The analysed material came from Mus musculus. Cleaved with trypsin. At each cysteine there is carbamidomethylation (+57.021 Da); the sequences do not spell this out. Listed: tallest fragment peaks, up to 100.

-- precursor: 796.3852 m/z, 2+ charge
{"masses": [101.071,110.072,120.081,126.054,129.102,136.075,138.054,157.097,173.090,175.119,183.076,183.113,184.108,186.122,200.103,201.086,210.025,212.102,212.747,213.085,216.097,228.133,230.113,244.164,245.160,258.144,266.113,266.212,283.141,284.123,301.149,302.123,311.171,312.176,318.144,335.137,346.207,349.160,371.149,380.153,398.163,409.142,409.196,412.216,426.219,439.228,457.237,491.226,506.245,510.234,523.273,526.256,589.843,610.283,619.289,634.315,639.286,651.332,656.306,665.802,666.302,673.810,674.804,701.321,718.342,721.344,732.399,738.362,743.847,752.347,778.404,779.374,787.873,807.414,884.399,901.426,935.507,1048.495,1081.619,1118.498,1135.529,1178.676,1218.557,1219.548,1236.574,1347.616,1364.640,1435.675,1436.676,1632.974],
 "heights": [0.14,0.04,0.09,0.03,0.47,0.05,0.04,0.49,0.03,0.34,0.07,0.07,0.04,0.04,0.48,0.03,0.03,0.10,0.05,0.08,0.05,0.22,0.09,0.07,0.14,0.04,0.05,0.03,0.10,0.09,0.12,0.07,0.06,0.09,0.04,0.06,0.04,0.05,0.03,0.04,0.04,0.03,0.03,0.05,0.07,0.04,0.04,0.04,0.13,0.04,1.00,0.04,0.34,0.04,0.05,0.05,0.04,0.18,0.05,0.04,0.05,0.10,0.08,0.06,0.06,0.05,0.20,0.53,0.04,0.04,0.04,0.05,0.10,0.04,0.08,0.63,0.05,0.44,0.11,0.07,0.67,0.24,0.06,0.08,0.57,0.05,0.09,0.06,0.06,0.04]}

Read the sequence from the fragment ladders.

The precursor has m/z 796.3852 and charge 2+, which gives a neutral mass of 1590.756 Da.

Starting from water plus a proton (19.018), the y series reads from the C-terminus:
y1 175.119: +156.101 = R
y2 312.176: +137.057 = H
y3 426.219: +114.043 = N
y4 523.273: +97.054 = P
y5 651.332: +128.059 = Q
y6 738.362: +87.030 = S
y7 901.426: +163.064 = Y
y8 1048.495: +147.069 = F
y9 1135.529: +87.034 = S
y10 1236.574: +101.045 = T
y11 1364.640: +128.066 = Q
y12 1435.675: +71.035 = A
The whole peptide (MH+) lies 156.09 above the last y ion, matching maybe R, or G + V; order not shown

Reading the b ions from the N-terminus, with a proton (1.007) as the start:
b? 157.097: +156.090 = maybe R, or G + V; order not shown
b? 228.133: +71.036 = A
b? 457.237: +229.104 = maybe Q + T; order not shown

These singly charged ions give only part of the sequence: [156.090]AQTSFYSQPNHR.

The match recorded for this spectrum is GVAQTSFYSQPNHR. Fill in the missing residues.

GV weighs 156.090, for the gap of 156.090.
Peptide mass: 1590.754 Da (calculated).

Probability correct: 0.99
Fragment annotation: 101.071 is imm Q | 110.072 is imm H | 120.081 is imm F | 129.102 is a2 | 136.075 is imm Y | 157.097 is b2 | 175.119 is y1 | 184.108 is internal PN-CO | 200.103 is internal AQ | 212.102 is internal PN | 216.097 is internal SQ | 228.133 is b3 | 230.113 is internal QT | 283.141 is internal AQT-H2O | 301.149 is internal AQT | 312.176 is y2 | 349.160 is internal PNH | 409.196 is y3-NH3 | 426.219 is y3 | 439.228 is b5-H2O | 457.237 is b5 | 506.245 is y4-NH3 | 523.273 is y4 | 526.256 is b6-H2O | 610.283 is y10-NH3++ | 651.332 is y5 | 673.810 is y11-H2O++ | 718.342 is y12++ | 721.344 is y6-NH3 | 738.362 is y6 | 787.873 is precursor-NH3++ | 884.399 is y7-NH3 | 901.426 is y7 | 1048.495 is y8 | 1118.498 is y9-NH3 | 1135.529 is y9 | 1218.557 is y10-H2O | 1219.548 is y10-NH3 | 1236.574 is y10 | 1347.616 is y11-NH3 | 1364.640 is y11 | 1435.675 is y12 | 1436.676 is y12 isotope